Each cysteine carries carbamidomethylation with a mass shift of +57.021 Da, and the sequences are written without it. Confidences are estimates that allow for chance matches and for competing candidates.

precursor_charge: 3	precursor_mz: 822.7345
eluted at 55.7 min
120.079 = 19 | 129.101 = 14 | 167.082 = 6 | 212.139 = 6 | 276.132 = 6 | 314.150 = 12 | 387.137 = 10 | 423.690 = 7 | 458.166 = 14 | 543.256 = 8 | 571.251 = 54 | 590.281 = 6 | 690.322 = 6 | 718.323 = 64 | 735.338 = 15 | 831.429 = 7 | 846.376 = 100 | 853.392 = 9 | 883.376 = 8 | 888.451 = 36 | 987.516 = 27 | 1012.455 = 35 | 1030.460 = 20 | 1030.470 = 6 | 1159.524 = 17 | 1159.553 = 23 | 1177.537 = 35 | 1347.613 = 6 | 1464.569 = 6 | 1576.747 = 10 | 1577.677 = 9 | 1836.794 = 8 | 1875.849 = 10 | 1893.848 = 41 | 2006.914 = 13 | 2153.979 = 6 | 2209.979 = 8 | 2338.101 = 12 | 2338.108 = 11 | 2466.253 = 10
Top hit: LLGDASVSFTDNCVVGIQANTER 0.60
Precursor neutral mass: 2465.182 Da
Identified fragments: [(888.451, "y8"), (987.516, "y9"), (120.079, "immonium F"), (1576.747, "y14"), (853.392, "y15-H2O^2"), (831.429, "y7"), (590.281, "y5")]

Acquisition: Proteins were cut into peptides with trypsin.